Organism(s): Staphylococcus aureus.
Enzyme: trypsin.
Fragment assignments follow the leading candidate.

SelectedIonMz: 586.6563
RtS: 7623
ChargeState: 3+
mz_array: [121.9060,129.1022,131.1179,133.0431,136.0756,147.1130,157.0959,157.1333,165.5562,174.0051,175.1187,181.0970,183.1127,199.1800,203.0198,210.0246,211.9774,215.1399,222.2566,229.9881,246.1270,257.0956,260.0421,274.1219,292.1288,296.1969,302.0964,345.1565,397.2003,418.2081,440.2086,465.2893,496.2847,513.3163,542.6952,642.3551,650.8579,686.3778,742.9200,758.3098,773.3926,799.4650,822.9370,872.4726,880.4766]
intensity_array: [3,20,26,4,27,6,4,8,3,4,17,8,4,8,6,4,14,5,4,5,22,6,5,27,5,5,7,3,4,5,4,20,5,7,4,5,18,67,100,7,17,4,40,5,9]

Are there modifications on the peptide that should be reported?
Yes, the peptide is modified: carbamidomethylation on C2.

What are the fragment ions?
* 175.1187 = y1 +R
* 513.3163 = y4 +PQL
* 465.2893 = y7(2+) +IFR
* 650.8579 = y10(2+) +QQD
* 686.3778 = y11(2+) +A
* 742.9200 = y12(2+) +L
* 822.9370 = y13(2+) +C[+57.0215]
* 274.1219 = b2 +LC[+57.0215]
* 496.2847 = y4-17
* 799.4650 = y6-17
* 246.1270 = a2
* 345.1565 = internal-C[+57.0215]LA
* 133.0431 = imm C(cam)

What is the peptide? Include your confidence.
* LC[+57.0215]LAQQDIFRPQLR 0.99